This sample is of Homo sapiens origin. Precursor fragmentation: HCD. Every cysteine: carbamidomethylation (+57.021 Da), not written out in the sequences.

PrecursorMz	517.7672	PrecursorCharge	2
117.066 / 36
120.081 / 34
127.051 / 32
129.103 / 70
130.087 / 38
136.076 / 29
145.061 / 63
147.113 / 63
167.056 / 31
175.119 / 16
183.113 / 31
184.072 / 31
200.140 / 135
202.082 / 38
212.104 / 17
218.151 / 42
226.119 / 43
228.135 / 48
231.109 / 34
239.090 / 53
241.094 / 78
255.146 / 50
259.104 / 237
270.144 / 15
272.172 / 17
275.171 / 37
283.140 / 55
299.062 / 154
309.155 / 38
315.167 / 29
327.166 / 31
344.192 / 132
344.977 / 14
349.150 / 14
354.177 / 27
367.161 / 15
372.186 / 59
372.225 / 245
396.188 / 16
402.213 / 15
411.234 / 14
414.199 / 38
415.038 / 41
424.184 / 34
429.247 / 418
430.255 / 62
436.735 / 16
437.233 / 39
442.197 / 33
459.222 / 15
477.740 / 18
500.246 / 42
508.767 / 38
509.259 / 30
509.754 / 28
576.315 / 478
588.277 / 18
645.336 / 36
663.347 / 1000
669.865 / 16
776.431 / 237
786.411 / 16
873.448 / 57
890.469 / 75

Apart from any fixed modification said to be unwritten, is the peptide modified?
No, there is none to report.

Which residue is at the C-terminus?
The residue is lysine (K).

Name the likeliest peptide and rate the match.
GSNLSFGPGAK, very strong, 99%

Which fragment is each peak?
117.066: a2
120.081: immonium F
127.051: b2-H2O
129.103: y1-H2O
130.087: y1-NH3
145.061: b2
147.113: y1
184.072: int(SN-H2O)
200.140: y2-H2O
202.082: int(SN)
212.104: int(GPG)
218.151: y2
226.119: int(PGA)
228.135: int(NL)
231.109: a3
241.094: b3-H2O
259.104: b3
275.171: y3
283.140: int(GPGA)
315.167: int(SNL)
344.192: a4
354.177: b4-H2O
372.186: b4
372.225: y4
429.247: y5
436.735: y9-H2O(2+)
442.197: b5-NH3
459.222: b5
508.767: precursor-H2O(2+)
509.259: precursor-NH3(2+)
576.315: y6
588.277: b6-H2O
645.336: y7-H2O
663.347: y7
776.431: y8
873.448: y9-NH3
890.469: y9